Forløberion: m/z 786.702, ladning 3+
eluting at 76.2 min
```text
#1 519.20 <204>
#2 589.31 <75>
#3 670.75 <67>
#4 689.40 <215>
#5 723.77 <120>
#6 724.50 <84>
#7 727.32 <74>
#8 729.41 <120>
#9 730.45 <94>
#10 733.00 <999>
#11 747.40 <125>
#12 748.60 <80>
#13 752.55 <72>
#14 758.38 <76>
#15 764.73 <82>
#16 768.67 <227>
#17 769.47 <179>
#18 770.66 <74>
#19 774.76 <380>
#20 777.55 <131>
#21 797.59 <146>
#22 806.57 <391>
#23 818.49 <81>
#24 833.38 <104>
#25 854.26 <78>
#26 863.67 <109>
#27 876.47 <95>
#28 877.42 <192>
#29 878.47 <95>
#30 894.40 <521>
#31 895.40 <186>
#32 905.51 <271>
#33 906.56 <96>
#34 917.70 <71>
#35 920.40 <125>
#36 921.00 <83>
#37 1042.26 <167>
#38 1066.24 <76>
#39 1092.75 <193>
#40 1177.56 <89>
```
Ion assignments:
m/z 519.20: y4
m/z 689.40: y6 +GI
m/z 818.49: y7 +E
m/z 905.51: y8 +S
m/z 733.00: y13++
m/z 806.57: y14++ +F
m/z 747.40: b6
m/z 894.40: b7 +F
m/z 1177.56: b10 +PAD
m/z 589.31: b10++
m/z 670.75: b11++ +Y
m/z 727.32: b12++ +I
m/z 920.40: b16++
m/z 1042.26: b18++ +DQ
m/z 1092.75: b19++ +T
m/z 797.59: y14-H2O++
m/z 729.41: b6-H2O
m/z 876.47: b7-H2O
m/z 877.42: b7-NH3
m/z 878.47: b7-NH3 M+1
m/z 895.40: b7 M+1
m/z 906.56: y8 M+1
Putative IDs:
- ENFDQLFPADYISEGIDQTR: highly likely
PTMs: none | Matched intensity: 68% | Backbone bonds with an ion: 10 of 19 | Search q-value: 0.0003 | Protein's organism: Clostridioides difficile | Order not shown by the fragments: E1-L6, P8-D10, G15-I16, D17-Q18

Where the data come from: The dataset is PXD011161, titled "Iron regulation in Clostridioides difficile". The sample was taken from Clostridioides difficile 050-P50-2011. Sample details: material: cells (cytoplasmic proteome); genotype: wild type; treatment: high iron; dose: 15 µM iron; time: exponential growth phase; medium: Clostridium difficile minimal medium (CDMM). The peptides come from proteins digested with trypsin. Fragment spectra were generated by CID and measured on LTQ Orbitrap Elite. Expect fragment mass errors of up to 0.5 m/z.